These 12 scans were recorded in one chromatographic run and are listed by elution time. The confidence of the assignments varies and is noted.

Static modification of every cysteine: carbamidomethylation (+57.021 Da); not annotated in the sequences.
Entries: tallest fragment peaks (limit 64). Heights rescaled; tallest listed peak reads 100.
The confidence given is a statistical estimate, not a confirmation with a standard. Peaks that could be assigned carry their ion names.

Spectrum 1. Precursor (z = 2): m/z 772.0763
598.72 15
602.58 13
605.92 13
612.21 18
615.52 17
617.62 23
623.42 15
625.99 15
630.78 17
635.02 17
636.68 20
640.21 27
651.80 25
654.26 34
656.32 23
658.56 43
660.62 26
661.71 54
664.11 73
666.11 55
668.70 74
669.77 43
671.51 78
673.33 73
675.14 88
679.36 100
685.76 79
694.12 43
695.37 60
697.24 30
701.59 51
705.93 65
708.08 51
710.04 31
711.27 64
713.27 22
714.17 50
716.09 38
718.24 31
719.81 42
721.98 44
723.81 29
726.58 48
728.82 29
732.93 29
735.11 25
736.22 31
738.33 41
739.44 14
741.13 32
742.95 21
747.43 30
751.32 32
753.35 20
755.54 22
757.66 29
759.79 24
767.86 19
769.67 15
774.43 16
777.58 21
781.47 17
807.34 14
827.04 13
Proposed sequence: no peptide assigned

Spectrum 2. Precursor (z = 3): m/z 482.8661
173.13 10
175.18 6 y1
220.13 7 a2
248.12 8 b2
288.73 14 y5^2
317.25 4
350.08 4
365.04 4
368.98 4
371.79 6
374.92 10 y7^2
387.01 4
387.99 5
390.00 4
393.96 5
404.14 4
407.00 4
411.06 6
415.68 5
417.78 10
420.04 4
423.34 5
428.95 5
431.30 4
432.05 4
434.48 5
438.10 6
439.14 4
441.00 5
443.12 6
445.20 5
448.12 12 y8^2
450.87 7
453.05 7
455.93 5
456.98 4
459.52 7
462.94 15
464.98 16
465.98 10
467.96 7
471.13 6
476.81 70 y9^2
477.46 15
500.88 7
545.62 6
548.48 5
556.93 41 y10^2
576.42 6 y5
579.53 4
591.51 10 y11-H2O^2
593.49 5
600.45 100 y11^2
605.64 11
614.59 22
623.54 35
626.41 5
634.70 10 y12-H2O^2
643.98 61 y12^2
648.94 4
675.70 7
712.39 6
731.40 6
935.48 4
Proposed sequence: CSSCGFGDSASRR
Estimated confidence: 99%

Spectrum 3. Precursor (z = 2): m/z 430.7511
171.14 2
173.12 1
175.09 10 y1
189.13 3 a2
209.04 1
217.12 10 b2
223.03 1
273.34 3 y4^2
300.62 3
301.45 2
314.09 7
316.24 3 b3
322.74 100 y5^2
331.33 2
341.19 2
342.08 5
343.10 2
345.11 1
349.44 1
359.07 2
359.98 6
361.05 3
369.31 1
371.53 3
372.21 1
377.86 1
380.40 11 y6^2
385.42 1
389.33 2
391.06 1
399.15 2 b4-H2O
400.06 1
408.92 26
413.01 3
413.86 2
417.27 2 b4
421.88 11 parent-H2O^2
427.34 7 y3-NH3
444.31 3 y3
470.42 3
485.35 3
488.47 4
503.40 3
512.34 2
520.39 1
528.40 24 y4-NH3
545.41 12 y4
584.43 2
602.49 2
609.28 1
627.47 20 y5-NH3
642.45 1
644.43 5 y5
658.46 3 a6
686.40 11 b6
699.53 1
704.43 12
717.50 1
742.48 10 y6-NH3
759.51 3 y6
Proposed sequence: TDVTLRR
Estimated confidence: 90%

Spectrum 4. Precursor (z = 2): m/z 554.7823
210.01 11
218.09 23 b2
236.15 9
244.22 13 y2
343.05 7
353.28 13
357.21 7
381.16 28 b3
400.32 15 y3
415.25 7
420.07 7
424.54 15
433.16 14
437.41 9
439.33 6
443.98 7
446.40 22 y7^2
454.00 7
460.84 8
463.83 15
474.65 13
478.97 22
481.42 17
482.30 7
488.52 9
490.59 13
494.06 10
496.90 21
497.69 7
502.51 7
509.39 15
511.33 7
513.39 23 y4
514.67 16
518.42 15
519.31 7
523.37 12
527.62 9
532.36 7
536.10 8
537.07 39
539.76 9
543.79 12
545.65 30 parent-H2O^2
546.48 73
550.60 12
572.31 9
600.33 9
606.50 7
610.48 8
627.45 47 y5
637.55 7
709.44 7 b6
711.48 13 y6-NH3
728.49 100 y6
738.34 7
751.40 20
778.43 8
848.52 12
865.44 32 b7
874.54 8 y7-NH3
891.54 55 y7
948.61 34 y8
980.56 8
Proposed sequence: CGYTNLRPK
Estimated confidence: 99%

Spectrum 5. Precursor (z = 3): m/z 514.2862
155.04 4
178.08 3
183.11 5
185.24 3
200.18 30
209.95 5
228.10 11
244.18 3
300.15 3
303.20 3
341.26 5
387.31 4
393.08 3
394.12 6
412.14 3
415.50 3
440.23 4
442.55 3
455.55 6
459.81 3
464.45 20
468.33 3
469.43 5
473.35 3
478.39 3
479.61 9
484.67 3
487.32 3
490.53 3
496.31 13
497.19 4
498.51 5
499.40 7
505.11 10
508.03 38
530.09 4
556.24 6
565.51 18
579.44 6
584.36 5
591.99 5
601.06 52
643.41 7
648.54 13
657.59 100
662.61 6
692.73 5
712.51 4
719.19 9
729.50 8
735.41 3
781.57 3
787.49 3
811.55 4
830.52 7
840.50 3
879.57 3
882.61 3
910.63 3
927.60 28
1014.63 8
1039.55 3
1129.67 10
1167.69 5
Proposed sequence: no confident match

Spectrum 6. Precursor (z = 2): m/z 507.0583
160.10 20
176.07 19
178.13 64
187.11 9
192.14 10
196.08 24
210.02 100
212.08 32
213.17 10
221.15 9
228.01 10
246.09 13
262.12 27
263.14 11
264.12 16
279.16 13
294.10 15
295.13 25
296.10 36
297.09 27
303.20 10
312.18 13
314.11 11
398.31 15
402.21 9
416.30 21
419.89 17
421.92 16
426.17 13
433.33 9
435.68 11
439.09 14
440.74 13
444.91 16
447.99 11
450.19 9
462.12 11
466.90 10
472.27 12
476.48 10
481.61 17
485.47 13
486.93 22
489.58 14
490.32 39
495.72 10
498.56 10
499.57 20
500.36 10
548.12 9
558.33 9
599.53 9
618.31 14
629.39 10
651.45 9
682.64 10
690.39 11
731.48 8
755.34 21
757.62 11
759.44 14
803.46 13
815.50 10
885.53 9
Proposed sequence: no confident match

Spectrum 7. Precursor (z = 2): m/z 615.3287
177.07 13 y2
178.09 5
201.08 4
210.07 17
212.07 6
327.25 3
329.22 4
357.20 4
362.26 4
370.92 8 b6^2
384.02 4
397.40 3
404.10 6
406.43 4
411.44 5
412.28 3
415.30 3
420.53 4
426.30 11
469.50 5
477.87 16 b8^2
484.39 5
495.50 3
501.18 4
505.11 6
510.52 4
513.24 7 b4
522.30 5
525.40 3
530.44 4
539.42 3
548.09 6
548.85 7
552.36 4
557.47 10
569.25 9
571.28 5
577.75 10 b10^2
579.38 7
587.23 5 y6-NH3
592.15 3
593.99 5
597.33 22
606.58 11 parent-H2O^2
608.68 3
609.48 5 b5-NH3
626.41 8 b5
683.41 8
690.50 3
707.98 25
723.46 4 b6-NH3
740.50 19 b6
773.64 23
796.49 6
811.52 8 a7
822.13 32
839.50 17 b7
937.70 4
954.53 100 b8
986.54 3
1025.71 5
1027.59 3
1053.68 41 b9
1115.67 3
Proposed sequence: LRNELNVDVTG
Estimated confidence: 90%

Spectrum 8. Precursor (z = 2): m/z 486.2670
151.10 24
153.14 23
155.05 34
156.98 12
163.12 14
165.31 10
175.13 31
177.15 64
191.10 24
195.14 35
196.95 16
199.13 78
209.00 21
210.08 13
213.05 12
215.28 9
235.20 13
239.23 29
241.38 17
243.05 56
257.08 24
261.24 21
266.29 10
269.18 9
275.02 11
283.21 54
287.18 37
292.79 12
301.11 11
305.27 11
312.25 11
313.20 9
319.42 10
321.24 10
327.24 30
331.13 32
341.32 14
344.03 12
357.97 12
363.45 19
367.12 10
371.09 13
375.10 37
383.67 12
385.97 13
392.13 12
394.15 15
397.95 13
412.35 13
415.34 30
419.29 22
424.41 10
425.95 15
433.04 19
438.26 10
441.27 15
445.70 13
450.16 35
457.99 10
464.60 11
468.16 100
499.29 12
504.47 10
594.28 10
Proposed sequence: none found

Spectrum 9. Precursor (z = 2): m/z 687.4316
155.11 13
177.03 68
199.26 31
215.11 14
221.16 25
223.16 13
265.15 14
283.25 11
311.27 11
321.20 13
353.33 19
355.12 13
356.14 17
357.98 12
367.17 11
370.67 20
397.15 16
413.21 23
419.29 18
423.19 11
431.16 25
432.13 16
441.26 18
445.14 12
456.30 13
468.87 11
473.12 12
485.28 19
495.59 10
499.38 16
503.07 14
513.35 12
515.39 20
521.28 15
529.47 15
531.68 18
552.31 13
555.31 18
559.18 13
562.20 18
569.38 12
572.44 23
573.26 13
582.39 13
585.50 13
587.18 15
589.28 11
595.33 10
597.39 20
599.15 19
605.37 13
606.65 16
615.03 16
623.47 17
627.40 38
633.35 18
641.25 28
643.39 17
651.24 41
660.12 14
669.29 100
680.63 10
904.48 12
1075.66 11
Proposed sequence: not identified

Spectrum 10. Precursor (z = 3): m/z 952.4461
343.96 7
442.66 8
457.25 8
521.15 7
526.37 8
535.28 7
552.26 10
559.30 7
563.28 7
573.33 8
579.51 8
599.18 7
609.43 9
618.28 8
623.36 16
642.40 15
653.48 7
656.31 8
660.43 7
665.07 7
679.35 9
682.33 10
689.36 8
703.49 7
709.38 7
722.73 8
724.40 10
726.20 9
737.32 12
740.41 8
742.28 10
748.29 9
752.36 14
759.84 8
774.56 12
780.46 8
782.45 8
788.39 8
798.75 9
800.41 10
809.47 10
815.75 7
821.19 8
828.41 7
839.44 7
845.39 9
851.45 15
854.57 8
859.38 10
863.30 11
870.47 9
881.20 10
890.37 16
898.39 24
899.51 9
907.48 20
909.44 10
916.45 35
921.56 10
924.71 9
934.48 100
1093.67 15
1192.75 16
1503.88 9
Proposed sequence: unassigned

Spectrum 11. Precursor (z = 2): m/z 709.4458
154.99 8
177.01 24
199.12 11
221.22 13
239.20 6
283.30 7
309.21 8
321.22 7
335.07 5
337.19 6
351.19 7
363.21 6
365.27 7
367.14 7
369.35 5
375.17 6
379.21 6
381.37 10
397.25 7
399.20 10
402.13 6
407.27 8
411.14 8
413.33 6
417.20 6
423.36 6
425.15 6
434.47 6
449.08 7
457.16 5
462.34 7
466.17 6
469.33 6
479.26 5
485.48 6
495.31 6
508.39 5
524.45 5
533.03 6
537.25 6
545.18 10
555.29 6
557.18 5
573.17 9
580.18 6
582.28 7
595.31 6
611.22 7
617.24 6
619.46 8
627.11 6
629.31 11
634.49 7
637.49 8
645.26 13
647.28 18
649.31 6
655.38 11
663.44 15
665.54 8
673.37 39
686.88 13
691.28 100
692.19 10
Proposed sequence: no reliable match

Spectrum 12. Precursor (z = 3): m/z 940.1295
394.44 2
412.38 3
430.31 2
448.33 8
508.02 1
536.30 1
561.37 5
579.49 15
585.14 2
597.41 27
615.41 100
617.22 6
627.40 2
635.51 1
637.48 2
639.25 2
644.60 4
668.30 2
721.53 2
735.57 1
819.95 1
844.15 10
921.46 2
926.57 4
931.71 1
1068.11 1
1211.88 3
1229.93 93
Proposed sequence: unidentified

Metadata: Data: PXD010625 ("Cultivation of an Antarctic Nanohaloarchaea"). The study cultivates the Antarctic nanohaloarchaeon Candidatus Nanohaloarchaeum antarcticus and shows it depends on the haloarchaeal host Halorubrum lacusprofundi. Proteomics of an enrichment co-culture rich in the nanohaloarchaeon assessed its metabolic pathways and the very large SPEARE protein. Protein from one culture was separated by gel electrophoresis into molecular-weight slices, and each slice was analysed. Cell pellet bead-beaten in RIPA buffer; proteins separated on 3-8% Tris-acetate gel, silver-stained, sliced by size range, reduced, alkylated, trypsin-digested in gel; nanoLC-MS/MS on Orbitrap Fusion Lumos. Conditions of this sample: run type: fraction series; organism: Candidatus Nanohaloarchaeum antarcticus with Halorubrum lacusprofundi (enrichment co-culture); material: cells (whole cell protein extract); extract: SDS-PAGE gel slice, in-gel trypsin digest; fraction: gel slice above 315 kDa. Proteins were cut into peptides with trypsin. Note that the instrument was Orbitrap Fusion Lumos. MS2 resolution: low (0.5 m/z tolerance).